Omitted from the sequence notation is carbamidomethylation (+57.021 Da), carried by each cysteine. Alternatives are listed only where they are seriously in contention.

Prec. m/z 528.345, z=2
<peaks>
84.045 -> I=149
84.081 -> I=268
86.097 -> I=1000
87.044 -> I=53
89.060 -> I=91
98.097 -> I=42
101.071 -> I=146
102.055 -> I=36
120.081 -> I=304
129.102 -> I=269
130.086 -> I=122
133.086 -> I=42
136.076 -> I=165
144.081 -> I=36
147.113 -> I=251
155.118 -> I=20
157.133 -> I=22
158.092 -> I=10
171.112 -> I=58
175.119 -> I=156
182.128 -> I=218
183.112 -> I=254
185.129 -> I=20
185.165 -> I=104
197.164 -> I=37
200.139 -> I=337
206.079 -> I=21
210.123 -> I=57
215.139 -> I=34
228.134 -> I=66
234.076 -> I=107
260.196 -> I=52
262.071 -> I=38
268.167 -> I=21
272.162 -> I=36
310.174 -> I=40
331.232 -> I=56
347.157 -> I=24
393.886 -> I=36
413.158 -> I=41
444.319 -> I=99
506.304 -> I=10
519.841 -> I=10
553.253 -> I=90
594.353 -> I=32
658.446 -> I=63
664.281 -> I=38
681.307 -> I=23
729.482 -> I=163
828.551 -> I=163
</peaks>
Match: QVVATIIALK
Estimated probability: 99%
Mods: none; Matched intensity: 63%; Observed mass: 1054.675 Da; Order taken from the database: Q1-V2, T5-I6
Ion assignments: 147.113 (y1), 260.196 (y2), 331.232 (y3), 444.319 (y4), 658.446 (y6), 729.482 (y7), 828.551 (y8), 228.134 (b2), 129.102 (y1-H2O), 130.086 (y1-NH3), 210.123 (b2-H2O), 310.174 (b3-NH3), 594.353 (b6-H2O), 101.071 (a1), 200.139 (a2), 157.133 (internal IA-CO), 171.112 (internal VA), 185.129 (internal IA), 215.139 (internal TI), 84.045 (Imm-Q-NH3), 84.081 (Imm-K-NH3), 86.097 (Imm-L/I)

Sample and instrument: Material from Arabidopsis thaliana was analysed. Sample conditions: strain: Col-0; material: roots; treatment: naphthyl acetic acid; dose: 5 µM; time: 3 days after treatment (17 days growth); medium: 0.3x Murashige and Skoog, 1% sucrose, liquid; extract: anti-GFP co-immunoprecipitation of crosslinked microsomes. The protease here was trypsin. Mass spectrometer used: Q Exactive.